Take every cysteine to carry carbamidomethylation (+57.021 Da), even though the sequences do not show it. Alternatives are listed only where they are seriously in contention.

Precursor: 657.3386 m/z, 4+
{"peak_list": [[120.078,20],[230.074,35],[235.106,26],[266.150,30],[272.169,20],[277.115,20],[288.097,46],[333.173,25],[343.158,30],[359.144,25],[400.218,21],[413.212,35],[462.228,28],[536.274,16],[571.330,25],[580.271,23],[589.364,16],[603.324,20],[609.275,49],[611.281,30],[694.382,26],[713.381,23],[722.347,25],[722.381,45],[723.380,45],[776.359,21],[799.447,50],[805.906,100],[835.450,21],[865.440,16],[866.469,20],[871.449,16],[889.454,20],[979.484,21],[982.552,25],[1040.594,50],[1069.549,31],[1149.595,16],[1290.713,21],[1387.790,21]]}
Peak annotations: 603.324 [y4] | 799.447 [y6 +PV] | 1040.594 [y8 +LQ] | 1290.713 [y10 +HL] | 1387.790 [y11 +P] | 230.074 [b2 +ND] | 343.158 [b3 +I] | 120.078 [immonium F]
Suggested sequence: NDIPSSYMALFPHLLQPVLWER
Conf.: 0.90
PTMs: none; Chemical formula: C123H184N30O32S; Error: -6.1 ppm; Share of listed intensity explained: 21%; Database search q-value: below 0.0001; Source protein: Exportin-2 (CSE1L, P55060); Species: Homo sapiens; Observed mass: 2625.325 Da

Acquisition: organism=Homo sapiens. Sample conditions: material: induced pluripotent stem cells; strain: 32R1-P32. Digestion: trypsin. The instrument in this experiment was TripleTOF 5600.